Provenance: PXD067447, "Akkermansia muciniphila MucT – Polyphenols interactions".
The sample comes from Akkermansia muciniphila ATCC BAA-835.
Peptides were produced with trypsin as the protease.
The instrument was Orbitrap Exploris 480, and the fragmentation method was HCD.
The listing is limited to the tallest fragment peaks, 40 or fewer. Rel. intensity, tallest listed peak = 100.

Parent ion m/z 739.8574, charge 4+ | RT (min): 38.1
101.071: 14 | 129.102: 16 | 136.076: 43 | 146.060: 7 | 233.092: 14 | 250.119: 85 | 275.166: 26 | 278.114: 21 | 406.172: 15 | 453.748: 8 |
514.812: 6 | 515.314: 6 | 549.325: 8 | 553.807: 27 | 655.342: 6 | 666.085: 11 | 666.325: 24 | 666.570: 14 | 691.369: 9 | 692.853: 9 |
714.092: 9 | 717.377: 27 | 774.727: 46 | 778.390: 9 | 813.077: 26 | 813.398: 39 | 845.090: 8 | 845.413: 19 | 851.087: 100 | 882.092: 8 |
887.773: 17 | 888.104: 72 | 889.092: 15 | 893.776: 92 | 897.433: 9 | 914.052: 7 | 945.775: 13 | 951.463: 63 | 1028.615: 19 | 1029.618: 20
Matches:
  NYQNDGDSVYRLFYDTVKGGDFRAR, probable
Modifications: none
Matched intensity: 54%
Protein: succinate dehydrogenase (Amuc_0985, B2UQS9)
Position in protein: 93-117
Taxon: Akkermansia muciniphila
Peak annotations: 549.325 -> y4 | 275.166 -> y4^2 | 778.390 -> y7 | 453.748 -> y8^2 | 553.807 -> y10^2 | 692.853 -> y12^2 | 655.342 -> y16^3 | 717.377 -> y18^3 | 774.727 -> y20^3 | 851.087 -> y22^3 | 893.776 -> y23^3 | 278.114 -> b2 | 406.172 -> b3 | 250.119 -> a2 | 101.071 -> Q immonium | 136.076 -> Y immonium